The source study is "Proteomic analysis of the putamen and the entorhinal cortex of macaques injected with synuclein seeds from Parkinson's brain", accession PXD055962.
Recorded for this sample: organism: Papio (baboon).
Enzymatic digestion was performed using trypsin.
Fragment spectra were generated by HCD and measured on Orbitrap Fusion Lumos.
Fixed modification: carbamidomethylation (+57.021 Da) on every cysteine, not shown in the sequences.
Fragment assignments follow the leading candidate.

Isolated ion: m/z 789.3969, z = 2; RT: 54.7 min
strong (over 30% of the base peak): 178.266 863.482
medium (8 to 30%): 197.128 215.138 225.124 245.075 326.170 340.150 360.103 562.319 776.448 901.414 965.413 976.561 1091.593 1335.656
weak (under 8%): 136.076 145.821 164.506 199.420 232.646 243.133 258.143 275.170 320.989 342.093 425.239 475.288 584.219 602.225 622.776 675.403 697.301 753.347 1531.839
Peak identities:
y2 275.170
y4 475.288
y5 562.319
y6 675.403
y7 776.448
y8 863.482
y9 976.561
y10 1091.593
y12 1335.656
b2 243.133
b5 602.225
y2-NH3 258.143
b2-H2O 225.124
b3-H2O 340.150
b5-H2O 584.219
b6-H2O 697.301
a2 215.138
int(DE) 245.075
int(DED-H2O) 342.093
int(DED) 360.103
Putative IDs:
- ELDEDISTISSIQK, 0.99
Mods: none
Monoisotopic mass: 1576.7832 Da
Precursor error: -2.5 ppm
Cleavages seen: 9 of 13
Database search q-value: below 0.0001
Stretches of unproven order: E1-L2, D3-E4, S11-I12, Q13-K14